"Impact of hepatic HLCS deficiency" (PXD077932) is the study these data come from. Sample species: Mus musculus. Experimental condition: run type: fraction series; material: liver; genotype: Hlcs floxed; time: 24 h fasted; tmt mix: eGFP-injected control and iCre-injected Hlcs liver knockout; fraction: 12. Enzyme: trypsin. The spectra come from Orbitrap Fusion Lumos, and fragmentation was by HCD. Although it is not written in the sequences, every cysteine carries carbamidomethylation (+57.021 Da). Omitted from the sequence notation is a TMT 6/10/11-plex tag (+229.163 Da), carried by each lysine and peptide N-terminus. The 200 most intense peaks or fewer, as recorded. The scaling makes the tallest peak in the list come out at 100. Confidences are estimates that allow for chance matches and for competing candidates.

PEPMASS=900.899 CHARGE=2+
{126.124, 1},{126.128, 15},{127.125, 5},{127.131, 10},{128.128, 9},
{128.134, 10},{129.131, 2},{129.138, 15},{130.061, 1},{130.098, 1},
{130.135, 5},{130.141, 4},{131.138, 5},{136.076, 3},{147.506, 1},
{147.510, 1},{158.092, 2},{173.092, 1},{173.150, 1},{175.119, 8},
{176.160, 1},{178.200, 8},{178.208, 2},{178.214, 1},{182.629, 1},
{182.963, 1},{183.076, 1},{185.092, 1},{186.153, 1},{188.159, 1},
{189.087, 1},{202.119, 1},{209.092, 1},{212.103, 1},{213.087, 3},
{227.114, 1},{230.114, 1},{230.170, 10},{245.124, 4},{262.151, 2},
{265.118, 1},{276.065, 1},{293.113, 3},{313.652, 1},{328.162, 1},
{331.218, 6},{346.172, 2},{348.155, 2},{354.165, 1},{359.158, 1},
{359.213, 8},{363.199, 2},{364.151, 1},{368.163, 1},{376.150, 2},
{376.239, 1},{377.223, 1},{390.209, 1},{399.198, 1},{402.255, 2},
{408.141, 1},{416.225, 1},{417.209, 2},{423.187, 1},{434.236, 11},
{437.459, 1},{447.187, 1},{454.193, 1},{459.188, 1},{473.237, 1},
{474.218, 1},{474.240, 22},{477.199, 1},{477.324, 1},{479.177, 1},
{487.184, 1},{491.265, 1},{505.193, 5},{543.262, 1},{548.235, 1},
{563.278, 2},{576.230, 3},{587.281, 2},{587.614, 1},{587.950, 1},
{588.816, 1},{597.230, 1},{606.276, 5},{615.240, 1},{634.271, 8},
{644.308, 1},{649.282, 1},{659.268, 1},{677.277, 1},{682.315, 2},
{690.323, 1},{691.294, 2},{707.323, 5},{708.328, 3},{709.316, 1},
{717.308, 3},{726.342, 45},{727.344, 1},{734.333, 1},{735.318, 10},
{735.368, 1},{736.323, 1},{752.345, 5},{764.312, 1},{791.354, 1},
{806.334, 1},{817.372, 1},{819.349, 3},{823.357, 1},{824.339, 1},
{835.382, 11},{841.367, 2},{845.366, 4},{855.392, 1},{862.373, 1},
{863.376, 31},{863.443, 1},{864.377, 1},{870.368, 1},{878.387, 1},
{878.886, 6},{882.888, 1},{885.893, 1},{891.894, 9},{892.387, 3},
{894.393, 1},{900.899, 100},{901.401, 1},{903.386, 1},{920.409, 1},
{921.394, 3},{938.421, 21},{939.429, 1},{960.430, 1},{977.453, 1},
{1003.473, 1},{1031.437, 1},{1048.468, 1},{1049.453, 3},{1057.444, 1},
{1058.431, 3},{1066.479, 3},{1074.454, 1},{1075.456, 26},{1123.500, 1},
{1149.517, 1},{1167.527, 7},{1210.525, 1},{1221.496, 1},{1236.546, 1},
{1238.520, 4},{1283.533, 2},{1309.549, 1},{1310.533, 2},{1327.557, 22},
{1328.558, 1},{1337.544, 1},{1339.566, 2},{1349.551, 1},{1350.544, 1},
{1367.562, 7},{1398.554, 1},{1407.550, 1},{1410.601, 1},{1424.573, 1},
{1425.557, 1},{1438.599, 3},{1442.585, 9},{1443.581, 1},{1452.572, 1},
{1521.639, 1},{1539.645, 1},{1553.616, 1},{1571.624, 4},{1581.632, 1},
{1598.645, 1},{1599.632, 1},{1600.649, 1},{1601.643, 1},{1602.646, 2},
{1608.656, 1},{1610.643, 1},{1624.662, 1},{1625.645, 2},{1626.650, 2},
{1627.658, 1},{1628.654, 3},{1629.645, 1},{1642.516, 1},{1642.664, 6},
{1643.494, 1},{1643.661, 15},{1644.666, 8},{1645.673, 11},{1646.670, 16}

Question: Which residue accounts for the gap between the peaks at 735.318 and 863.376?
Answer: They sit 128.058 apart, and that matches glutamine (Q) (residue mass 128.059).

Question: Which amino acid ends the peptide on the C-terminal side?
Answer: Arginine, written R.

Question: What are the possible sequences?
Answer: EDCTQPDYEATSR
Chance of being right: 99%
Also possible: -

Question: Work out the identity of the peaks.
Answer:
126.12 tag reporter
126.13 tag reporter
127.13 tag reporter
127.13 tag reporter
128.13 tag reporter
128.13 tag reporter
129.13 tag reporter
129.14 tag reporter
130.14 tag reporter
130.14 tag reporter
131.14 tag reporter
136.08 imm(Y)
158.09 y1-NH3
173.09 AT internal
175.12 y1
185.09 PD-CO internal
189.09 TS internal
202.12 TQ-CO internal
212.10 TQ-H2O internal
213.09 PD internal
230.11 TQ internal
230.17 tag ion
245.12 y2-NH3
262.15 y2
265.12 YE-CO internal
276.07 DC internal
293.11 YE internal
331.22 a1
346.17 y3-NH3
359.21 b1
363.20 y3
364.15 YEA internal
376.15 PDY internal
408.14 DYE internal
416.23 y4-H2O
417.21 y4-NH3
434.24 y4
474.24 b2
479.18 DYEA internal
505.19 PDYE internal
563.28 y5
576.23 PDYEA internal
606.28 a3
634.27 b3
677.28 PDYEAT internal
707.32 a4
708.33 a4 13C
709.32 y6-NH3
717.31 b4-H2O
726.34 y6
727.34 y6 13C
735.32 b4
736.32 b4 13C
823.36 y7-H2O
824.34 y7-NH3
835.38 a5
841.37 y7
845.37 b5-H2O
863.38 b5
864.38 b5 13C
891.89 p-H2O++
900.90 p++
901.40 p++ 13C
920.41 y8-H2O
921.39 y8-NH3
938.42 y8
939.43 y8 13C
960.43 b6
1048.47 y9-H2O
1049.45 y9-NH3
1057.44 b7-H2O
1058.43 b7-NH3
1066.48 y9
1075.46 b7
1149.52 y10-H2O
1167.53 y10
1210.53 a8
1221.50 b8-NH3
1238.52 b8
1309.55 y11-H2O
1310.53 y11-NH3
1327.56 y11
1328.56 y11 13C
1339.57 a9
1349.55 b9-H2O
1350.54 b9-H2O 13C
1367.56 b9
1410.60 a10
1424.57 y12-H2O
1425.56 y12-NH3
1438.60 b10
1442.59 y12
1443.58 y12 13C
1521.64 b11-H2O
1539.65 b11
1608.66 b12-H2O

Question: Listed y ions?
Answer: y1, y2, y3, y4, y5, y6, y7, y8, y9, y10, y11 and y12.

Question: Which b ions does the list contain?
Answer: b1, b2, b3, b4, b5, b6, b7, b8, b9, b10 and b11.